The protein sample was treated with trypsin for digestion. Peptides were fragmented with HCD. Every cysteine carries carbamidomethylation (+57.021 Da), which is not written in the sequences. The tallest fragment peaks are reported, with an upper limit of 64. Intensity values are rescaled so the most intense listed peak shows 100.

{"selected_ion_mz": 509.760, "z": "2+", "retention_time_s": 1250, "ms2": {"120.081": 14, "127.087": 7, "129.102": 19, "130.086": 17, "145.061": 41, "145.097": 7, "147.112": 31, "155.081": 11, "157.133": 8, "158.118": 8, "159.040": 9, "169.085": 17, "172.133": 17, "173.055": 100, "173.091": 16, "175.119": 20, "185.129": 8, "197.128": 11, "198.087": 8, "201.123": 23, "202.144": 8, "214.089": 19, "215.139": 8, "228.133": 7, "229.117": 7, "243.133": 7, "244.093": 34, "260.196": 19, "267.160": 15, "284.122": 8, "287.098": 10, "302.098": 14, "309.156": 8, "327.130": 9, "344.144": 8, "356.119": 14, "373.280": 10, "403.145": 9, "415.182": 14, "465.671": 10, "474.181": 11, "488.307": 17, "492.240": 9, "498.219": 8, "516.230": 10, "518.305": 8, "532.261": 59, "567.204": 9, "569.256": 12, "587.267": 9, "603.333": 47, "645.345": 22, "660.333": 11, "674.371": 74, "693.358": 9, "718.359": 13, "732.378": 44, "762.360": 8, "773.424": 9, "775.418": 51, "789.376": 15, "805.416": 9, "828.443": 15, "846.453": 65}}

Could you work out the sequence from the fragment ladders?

The 2+ precursor at m/z 509.760 corresponds to a neutral mass of 1017.505 Da.

We read the y series from the C-terminus, starting from water plus a proton (19.018):
y1 147.112: +128.094 = K
y2 260.196: +113.084 = L/I
y3 373.280: +113.084 = L/I
y4 488.307: +115.027 = D
y5 603.333: +115.026 = D
y6 674.371: +71.038 = A
y7 775.418: +101.047 = T
y8 846.453: +71.035 = A
From the final y ion to the whole peptide (MH+): 172.06 = maybe D + G; order not shown

In the b series, reading runs from the N-terminus and begins at a proton (1.007):
b(n) 173.055: +172.048 = maybe D + G; order not shown
b(n) 244.093: +71.038 = A

Together the steps give [gap 172.048]ATADDLLK, with each open stretch written as its mass. L = Leu or Ile.

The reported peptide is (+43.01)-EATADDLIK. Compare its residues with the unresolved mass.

172.048: (+43.01)-E, 172.048 by calculation
Its calculated mass is 1017.498 Da, and the precursor gives 1017.505.

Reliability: probable
Matched peaks: y1-H2O (129.102), y1-NH3 (130.086), a1 (145.061), internal AT-CO (145.097), y1 (147.112), internal AT-H2O (155.081), b1 (173.055), internal AT (173.091), internal DL-CO (201.123), internal DL (229.117), b2 (244.093), y2 (260.196), internal ADD (302.098), b3-H2O (327.130), internal DDL (344.144), y3 (373.280), internal TADD (403.145), internal ADDL (415.182), y4 (488.307), y5 (603.333), y6 (674.371), y7 (775.418), y8-H2O (828.443), y8 (846.453)